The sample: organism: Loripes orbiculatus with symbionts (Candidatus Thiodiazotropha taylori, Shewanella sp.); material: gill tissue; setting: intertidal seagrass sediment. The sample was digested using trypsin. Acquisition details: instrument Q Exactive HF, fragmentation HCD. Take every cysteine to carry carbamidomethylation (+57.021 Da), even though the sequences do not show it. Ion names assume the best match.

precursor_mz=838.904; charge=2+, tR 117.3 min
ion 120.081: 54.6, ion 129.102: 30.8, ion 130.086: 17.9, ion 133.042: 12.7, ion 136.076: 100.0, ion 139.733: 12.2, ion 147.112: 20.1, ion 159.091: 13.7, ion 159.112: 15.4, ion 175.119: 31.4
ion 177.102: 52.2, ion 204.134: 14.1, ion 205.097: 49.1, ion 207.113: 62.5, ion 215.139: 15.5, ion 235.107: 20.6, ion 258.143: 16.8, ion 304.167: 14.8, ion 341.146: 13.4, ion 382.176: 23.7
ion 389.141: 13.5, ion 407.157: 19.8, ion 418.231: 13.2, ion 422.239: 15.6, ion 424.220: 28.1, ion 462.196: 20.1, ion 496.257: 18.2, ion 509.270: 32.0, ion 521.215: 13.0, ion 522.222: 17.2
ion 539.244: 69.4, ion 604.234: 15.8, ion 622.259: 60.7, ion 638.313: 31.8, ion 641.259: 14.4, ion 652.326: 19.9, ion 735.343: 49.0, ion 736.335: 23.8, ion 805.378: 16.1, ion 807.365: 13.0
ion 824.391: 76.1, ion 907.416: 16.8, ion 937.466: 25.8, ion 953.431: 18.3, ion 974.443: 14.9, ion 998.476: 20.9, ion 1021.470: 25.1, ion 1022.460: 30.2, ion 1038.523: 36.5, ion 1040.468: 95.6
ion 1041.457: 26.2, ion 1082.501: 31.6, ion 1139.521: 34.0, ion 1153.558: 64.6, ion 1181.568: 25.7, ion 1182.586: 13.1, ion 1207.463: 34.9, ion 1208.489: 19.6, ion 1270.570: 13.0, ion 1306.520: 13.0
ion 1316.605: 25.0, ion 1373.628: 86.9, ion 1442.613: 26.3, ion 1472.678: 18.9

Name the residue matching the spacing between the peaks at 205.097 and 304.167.
Delta = 99.070; match: valine (V) (residue mass 99.068).

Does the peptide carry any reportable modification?
None to report.

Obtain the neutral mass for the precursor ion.
The expression (m/z − 1.00728) × 2 evaluates to 1675.793 Da.

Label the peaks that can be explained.
y1 +K 147.112, y3 +FQ 422.239, y4 +S 509.270, y5 +E 638.313, y6 +W 824.391, y7 +I 937.466, y8 +T 1038.523, y9 +D 1153.558, y10 +Y 1316.605, y11 +G 1373.628, y12 +V 1472.678, b2 +GF 205.097, b3 +V 304.167, y1-H2O 129.102, y1-NH3 130.086, y2-NH3 258.143, y6-NH3 807.365, b9-H2O 1021.470, a2 177.102, int. SF-CO 207.113, int. TI 215.139, int. SF 235.107, imm(F) 120.081, imm(Y) 136.076, imm(W) 159.091

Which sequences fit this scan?
GFVGYDTIWESFQK, 0.99

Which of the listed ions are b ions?
b2 and b3.

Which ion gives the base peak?
mz=136.076; ion=imm(Y); description=the immonium ion of tyrosine

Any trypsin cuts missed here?
No.